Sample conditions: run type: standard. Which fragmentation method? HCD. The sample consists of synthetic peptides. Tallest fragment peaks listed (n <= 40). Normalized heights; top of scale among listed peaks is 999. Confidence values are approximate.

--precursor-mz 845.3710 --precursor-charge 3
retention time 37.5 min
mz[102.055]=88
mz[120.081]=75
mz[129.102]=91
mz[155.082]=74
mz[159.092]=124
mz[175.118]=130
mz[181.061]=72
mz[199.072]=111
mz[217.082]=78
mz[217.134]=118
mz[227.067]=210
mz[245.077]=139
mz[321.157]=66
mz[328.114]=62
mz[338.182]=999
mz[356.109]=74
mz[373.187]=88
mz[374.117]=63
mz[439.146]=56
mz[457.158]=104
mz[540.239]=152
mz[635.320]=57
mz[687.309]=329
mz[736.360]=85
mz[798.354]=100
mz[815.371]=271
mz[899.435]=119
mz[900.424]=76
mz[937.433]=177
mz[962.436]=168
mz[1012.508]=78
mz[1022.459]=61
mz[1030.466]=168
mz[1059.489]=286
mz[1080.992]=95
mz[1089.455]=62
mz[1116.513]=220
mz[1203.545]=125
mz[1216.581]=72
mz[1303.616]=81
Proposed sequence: EDETWGRSQQNSGPFQFSDYR (confidence 0.99)
Elemental formula: C109H152N32O39 | Mass error: +0.7 ppm | Intensity explained: 80% | Neutral mass: 2533.091 Da | Residues whose order the peaks leave open: E1-D2, G6-Q9, Q10-N11, S18-D19
Assignments:
ion	m/z
a1	102.055
immonium F	120.081
int. GP	155.082
immonium W	159.092
y1	175.118
a2	217.082
b2-H2O	227.067
b2	245.077
y2-NH3	321.157
y2	338.182
b3-H2O	356.109
int. PFQ	373.187
b3	374.117
b4-H2O	457.158
y4	540.239
y5	687.309
y6-NH3	798.354
y6	815.371
y16^2	937.433
y7	962.436
y17^2	1030.466
y8	1059.489
y18^2	1080.992
b9	1089.455
y9	1116.513
y10	1203.545